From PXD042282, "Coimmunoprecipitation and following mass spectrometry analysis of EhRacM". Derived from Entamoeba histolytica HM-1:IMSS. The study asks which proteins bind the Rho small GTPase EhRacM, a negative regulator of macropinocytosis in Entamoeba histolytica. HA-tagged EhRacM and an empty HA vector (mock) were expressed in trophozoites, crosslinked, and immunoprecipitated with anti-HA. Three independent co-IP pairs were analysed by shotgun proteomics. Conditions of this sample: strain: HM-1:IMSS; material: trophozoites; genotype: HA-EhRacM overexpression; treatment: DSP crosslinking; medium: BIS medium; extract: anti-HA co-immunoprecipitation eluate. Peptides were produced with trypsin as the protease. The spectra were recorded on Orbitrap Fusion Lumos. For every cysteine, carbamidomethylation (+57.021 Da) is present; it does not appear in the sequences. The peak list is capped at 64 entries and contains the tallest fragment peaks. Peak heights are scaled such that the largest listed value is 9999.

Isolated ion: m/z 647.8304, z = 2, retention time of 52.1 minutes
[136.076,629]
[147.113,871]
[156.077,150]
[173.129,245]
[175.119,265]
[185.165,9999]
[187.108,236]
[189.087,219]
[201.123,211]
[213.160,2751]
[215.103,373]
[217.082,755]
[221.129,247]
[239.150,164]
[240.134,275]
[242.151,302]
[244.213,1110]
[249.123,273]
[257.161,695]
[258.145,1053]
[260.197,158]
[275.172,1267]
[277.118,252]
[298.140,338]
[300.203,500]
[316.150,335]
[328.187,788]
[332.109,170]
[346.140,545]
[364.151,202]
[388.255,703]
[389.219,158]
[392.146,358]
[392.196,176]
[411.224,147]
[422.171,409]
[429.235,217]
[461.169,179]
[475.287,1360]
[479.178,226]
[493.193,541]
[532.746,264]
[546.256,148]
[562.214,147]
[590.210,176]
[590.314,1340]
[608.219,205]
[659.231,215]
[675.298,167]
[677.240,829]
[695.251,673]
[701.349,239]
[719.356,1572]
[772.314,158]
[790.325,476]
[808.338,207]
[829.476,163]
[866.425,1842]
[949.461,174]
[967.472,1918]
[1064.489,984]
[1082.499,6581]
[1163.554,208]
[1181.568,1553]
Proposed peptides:
1. IVDTFEDSIQK [almost certain, 99%]
Error: +0.8 ppm
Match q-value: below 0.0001
Protein match: phenylalanine--tRNA ligase (EHI_078230, C4M538)
Position in protein: 120-130
Neutral mass: 1293.646 Da
Fragment assignments:
[136.076,629] = none
[147.113,871] = y1
[156.077,150] = none
[173.129,245] = internal SI-28
[175.119,265] = none
[185.165,9999] = a2
[187.108,236] = internal VD-28
[189.087,219] = internal DT-28
[201.123,211] = internal SI
[213.160,2751] = b2
[215.103,373] = internal VD
[217.082,755] = internal DT
[221.129,247] = internal TF-28
[239.150,164] = none
[240.134,275] = none
[242.151,302] = internal IQ
[244.213,1110] = none
[249.123,273] = internal TF
[257.161,695] = y2-18
[258.145,1053] = y2-17
[260.197,158] = none
[275.172,1267] = y2
[277.118,252] = internal FE
[298.140,338] = internal VDT-18
[300.203,500] = none
[316.150,335] = internal VDT
[328.187,788] = b3
[332.109,170] = internal EDS
[346.140,545] = internal DTF-18
[364.151,202] = internal DTF
[388.255,703] = y3
[389.219,158] = none
[392.146,358] = internal FED
[392.196,176] = none
[411.224,147] = b4-18
[422.171,409] = none
[429.235,217] = b4
[461.169,179] = none
[475.287,1360] = y4
[479.178,226] = internal FEDS
[493.193,541] = internal DTFE
[532.746,264] = y9-18^2
[546.256,148] = none
[562.214,147] = none
[590.210,176] = none
[590.314,1340] = y5
[608.219,205] = none
[659.231,215] = none
[675.298,167] = none
[677.240,829] = none
[695.251,673] = none
[701.349,239] = y6-18
[719.356,1572] = y6
[772.314,158] = none
[790.325,476] = none
[808.338,207] = none
[829.476,163] = none
[866.425,1842] = y7
[949.461,174] = y8-18
[967.472,1918] = y8
[1064.489,984] = y9-18
[1082.499,6581] = y9
[1163.554,208] = y10-18
[1181.568,1553] = y10